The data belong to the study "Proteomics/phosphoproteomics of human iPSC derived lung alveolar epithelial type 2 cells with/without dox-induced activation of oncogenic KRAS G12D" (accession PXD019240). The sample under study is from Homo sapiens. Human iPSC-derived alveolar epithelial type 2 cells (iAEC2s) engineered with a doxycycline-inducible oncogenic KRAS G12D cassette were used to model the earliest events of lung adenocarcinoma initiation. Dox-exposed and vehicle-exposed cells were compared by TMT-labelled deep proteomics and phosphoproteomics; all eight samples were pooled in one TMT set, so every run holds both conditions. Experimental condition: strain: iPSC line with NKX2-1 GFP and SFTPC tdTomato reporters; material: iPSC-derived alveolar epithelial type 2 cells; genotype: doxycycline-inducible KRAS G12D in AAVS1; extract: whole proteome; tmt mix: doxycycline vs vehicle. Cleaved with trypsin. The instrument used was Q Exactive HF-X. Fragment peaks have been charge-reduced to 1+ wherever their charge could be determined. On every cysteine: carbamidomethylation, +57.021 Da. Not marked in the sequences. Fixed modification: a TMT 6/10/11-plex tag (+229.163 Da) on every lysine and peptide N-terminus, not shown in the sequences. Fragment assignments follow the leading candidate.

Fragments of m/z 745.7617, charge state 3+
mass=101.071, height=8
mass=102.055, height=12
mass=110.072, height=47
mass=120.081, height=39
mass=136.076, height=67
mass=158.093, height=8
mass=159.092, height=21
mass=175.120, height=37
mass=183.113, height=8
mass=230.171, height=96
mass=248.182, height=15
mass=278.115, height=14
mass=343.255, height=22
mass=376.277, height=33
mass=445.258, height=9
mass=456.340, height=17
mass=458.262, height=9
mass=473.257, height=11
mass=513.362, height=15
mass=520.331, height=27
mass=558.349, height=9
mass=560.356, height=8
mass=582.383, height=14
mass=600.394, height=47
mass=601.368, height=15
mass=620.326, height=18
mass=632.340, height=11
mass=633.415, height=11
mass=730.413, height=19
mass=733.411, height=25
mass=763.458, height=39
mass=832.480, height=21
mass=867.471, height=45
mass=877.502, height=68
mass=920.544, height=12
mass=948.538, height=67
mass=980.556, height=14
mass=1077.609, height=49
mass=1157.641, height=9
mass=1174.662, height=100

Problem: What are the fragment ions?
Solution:
175.120 → y1 +R
601.368 → y5
730.413 → y6 +E
867.471 → y7 +H
980.556 → y8 +L
1077.609 → y9 +P
1174.662 → y10 +P
343.255 → b1 +L
456.340 → b2 +L
513.362 → b3 +G
600.394 → b4 +S
763.458 → b5 +Y
877.502 → b6 +N
948.538 → b7 +A
158.093 → y1-NH3
1157.641 → y10-NH3
582.383 → b4-H2O
920.544 → a7
278.115 → int. YN
445.258 → int. PPLH
102.055 → imm. E
110.072 → imm. H
136.076 → imm. Y
230.171 → intact tag

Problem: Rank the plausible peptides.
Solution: LLGSYNALPPLHEALLER
Confidence: near certain, 99%

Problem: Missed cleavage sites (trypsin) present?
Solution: Missed cleavages: none.

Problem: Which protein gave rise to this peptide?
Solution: Threonine synthase-like 1 (THNSL1, Q8IYQ7), residues 694 to 711.